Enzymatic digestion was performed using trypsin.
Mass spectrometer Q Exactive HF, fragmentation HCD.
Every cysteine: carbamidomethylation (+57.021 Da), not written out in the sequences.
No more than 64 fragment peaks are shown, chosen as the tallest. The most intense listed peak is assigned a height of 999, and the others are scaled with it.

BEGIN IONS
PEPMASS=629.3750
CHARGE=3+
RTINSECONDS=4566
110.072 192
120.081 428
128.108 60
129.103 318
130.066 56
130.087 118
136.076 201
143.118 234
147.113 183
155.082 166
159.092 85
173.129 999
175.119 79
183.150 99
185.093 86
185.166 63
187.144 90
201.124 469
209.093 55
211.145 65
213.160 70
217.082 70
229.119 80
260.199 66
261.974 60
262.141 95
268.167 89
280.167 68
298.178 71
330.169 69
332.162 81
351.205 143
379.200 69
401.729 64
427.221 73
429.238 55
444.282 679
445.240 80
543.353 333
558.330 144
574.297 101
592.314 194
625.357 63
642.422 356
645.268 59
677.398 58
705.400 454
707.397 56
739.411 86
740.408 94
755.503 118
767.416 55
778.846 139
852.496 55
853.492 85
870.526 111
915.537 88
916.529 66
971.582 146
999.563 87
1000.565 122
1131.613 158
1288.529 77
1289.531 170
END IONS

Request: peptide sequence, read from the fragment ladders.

The precursor, m/z 629.3750 with charge state 3+, has neutral mass 1885.103 Da.

The y ions, taken from the C-terminus, build up from water plus a proton (19.018):
y1 147.113: +128.095 = K
y2 260.199: +113.086 = L/I
y4 444.282: +184.083 = a gap, perhaps P + S
y5 543.353: +99.071 = V
y6 642.422: +99.069 = V
y7 755.503: +113.081 = L/I
y8 870.526: +115.023 = D
y9 971.582: +101.056 = T
From the final y ion to the whole peptide (MH+): 914.53 = a stretch that the mass alone does not identify

b fragments, read from the N-terminus, starting with one proton (1.007):
b2 211.145: +210.138 = a gap, perhaps L/I + P
b3 298.178: +87.033 = S
b4 445.240: +147.062 = F
b5 558.330: +113.090 = L/I
b6 705.400: +147.070 = F
b8 915.537: +210.137 = a gap, perhaps L/I + P
b10 1131.613: +216.076 = a gap, perhaps D + T, or E + S

That gives <gap 210.138>SFLF<gap 210.137>TDLVV<gap 184.083>LK; these steps do not settle the rest. I and L are not distinguished.

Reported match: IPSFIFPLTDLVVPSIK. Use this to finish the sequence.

- IP: calculated 210.137, observed 210.138
- PL: calculated 210.137, observed 210.137
- PS: calculated 184.085, observed 184.083
Its calculated mass is 1885.096 Da, and the precursor gives 1885.103.

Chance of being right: 99%
Assignments: [(120.081, "imm. F"), (129.103, "y1-H2O"), (130.087, "y1-NH3"), (147.113, "y1"), (173.129, "internal SI-CO"), (183.150, "a2"), (185.093, "internal PS"), (185.166, "internal LV-CO"), (201.124, "internal SI"), (211.145, "b2"), (213.160, "internal LV"), (217.082, "internal TD"), (229.119, "internal DL"), (260.199, "y2"), (280.167, "b3-H2O"), (298.178, "b3"), (330.169, "internal LTD"), (332.162, "internal PSF"), (427.221, "internal PLTD"), (429.238, "internal TDLV"), (444.282, "y4"), (445.240, "b4"), (543.353, "y5"), (558.330, "b5"), (592.314, "internal PSFIF"), (642.422, "y6"), (705.400, "b6"), (755.503, "y7"), (870.526, "y8"), (915.537, "b8"), (971.582, "y9"), (1131.613, "b10")]